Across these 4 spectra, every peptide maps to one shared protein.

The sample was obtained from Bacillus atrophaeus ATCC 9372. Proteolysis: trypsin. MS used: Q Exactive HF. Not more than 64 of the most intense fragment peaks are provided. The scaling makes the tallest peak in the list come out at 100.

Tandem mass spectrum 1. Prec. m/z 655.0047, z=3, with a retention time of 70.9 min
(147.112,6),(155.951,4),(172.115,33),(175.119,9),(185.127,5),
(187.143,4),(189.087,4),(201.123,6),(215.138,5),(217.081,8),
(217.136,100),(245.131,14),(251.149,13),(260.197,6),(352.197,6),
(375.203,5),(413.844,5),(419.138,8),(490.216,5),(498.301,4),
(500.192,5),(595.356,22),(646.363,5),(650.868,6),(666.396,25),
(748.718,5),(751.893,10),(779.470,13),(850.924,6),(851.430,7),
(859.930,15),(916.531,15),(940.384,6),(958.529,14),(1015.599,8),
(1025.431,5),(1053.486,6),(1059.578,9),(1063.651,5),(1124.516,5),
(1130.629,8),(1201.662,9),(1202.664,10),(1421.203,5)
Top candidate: MISESDVADVHIAPHTLK [99%]
Assigned peaks: 217.14 a2, 666.40 y6, 595.36 y5, 916.53 y8, 859.93 y16^2+, 245.13 b2, 779.47 y7, 251.15 int. HI, 751.89 y14^2+, 1202.66 y11 M+1, 1201.66 y11, 419.14 int. SESD, 1015.60 y9, 1130.63 y10, 217.08 int. SE, 851.43 y16-NH3^2+, 201.12 int. IS, 147.11 y1, 352.20 int. HTL, 850.92 y16-H2O^2+, 650.87 y12^2+, 260.20 y2, 215.14 int. TL, 185.13 int. IA, 498.30 y4, 187.14 int. TL-CO, 189.09 int. SE-CO

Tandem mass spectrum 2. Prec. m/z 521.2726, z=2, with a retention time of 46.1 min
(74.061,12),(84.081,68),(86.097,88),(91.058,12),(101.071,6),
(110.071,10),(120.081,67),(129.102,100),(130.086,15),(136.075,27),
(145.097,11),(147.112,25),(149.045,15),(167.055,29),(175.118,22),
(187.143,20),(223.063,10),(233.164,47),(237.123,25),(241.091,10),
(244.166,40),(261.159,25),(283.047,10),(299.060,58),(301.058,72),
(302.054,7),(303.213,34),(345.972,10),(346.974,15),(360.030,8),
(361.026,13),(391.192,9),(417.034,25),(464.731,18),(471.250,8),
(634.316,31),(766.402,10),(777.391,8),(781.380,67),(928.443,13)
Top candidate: IFFSEDKR [99%]
Assigned peaks: 86.10 imm L/I, 84.08 imm K-NH3, 120.08 imm F, 781.38 y6, 233.16 a2, 303.21 y2, 634.32 y5, 261.16 b2, 175.12 y1, 464.73 y7^2+, 928.44 y7, 391.19 y6^2+

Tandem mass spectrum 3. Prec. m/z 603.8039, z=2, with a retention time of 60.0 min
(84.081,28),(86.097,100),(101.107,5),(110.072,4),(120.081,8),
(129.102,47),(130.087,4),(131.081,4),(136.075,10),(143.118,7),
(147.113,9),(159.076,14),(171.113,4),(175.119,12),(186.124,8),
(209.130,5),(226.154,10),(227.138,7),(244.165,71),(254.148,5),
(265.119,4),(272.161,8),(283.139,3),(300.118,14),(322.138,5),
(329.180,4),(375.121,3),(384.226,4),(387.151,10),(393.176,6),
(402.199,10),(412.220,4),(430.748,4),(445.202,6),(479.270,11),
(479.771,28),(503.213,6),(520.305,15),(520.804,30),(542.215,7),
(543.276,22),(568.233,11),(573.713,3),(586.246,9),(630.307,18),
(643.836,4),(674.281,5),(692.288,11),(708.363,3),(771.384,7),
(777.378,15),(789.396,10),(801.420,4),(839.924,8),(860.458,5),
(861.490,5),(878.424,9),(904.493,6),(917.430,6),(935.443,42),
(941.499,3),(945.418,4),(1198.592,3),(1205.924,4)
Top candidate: TGIGTFSPSDPK [99%]
Assigned peaks: 86.10 imm L/I, 244.17 y2, 129.10 y1-H2O, 935.44 y9, 84.08 imm K-NH3, 543.28 y5, 630.31 y6, 777.38 y7, 300.12 int. PSD, 159.08 b2, 387.15 int. SPSD, 226.15 y2-H2O, 878.42 y8, 147.11 y1, 120.08 imm F, 272.16 b3, 143.12 int. GI-CO, 227.14 y2-NH3, 917.43 y9-H2O, 393.18 int. GTFS, 254.15 b3-H2O, 101.11 imm K, 130.09 y1-NH3, 412.22 b5-H2O, 131.08 a2, 329.18 b4, 171.11 int. GI

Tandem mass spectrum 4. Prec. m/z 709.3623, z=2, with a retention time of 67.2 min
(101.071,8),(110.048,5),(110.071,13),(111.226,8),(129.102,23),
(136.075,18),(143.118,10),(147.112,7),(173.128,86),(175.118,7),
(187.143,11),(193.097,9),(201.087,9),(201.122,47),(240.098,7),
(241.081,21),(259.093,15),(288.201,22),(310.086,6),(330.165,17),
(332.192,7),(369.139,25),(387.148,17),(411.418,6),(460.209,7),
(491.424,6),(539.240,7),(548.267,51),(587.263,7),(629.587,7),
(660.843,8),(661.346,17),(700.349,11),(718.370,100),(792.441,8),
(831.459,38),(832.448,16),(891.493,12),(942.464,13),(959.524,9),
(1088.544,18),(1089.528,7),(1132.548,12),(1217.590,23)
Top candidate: SIEEQIGISENAK [99%]
Assigned peaks: 718.37 y7, 173.13 a2, 548.27 y5, 201.12 b2, 831.46 y8, 369.14 int. EEQ-H2O, 1217.59 y11, 129.10 y1-H2O, 241.08 int. EE-H2O, 1088.54 y10, 661.35 y6, 330.17 b3, 387.15 int. EEQ, 259.09 int. EE, 700.35 b6, 959.52 y9, 101.07 imm Q, 332.19 y3, 147.11 y1, 587.26 b5

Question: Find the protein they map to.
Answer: Serine protein kinase (BATR1942_02085, A0ABM5LUF4).

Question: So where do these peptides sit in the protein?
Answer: IFFSEDKR (190-197), TGIGTFSPSDPK (198-209), MISESDVADVHIAPHTLK (336-353), SIEEQIGISENAK (526-538).

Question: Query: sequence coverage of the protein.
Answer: 51/631 residues (8%).